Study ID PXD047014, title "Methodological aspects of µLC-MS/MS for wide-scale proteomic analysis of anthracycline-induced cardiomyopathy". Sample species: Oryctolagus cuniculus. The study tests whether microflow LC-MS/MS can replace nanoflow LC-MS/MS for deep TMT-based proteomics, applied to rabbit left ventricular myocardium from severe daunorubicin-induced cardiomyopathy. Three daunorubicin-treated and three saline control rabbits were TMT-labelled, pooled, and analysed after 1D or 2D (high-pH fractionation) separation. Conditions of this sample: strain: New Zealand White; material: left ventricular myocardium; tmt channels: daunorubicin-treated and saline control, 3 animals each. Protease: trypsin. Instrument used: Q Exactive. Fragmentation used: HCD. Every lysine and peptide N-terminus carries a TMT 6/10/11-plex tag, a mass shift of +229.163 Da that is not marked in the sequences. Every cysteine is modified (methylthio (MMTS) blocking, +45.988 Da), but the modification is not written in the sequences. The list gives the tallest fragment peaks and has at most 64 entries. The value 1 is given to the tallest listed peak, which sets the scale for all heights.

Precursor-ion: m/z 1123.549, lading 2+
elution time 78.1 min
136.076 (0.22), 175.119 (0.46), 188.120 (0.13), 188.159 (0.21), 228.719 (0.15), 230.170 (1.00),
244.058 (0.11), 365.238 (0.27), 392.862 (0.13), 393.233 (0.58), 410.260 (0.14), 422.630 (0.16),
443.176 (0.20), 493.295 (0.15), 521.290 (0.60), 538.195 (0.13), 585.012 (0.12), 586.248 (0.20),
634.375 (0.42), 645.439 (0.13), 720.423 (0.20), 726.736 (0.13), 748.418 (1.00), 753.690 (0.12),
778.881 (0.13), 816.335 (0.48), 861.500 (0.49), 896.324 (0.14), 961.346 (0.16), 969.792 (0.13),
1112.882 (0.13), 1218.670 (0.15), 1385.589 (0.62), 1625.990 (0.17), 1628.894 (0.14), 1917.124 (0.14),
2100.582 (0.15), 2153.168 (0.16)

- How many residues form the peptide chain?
  Length: 16 residues.

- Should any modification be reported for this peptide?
  None.

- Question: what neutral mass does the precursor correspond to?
  Taking the proton mass 1.00728 off the m/z and then multiplying by 2 gives 2245.083 Da.

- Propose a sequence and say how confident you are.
  YQLNLPPYPDTECVYR
Confidence in the match: 99%
Could also be: none

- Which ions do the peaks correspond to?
  y1: 175.12
y4: 586.25
y6: 816.34
y11: 1385.59
b1: 393.23
b2: 521.29
b3: 634.38
b4: 748.42
b5: 861.50
b8: 1218.67
a1: 365.24
a2: 493.30
a4: 720.42
PDTE internal: 443.18
Imm-Y: 136.08
whole tag: 230.17

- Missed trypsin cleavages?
  No missed cleavages.

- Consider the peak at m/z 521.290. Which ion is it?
  The signal at m/z 521.290 corresponds to b2, namely the first 2 residues (YQ), charge 1+.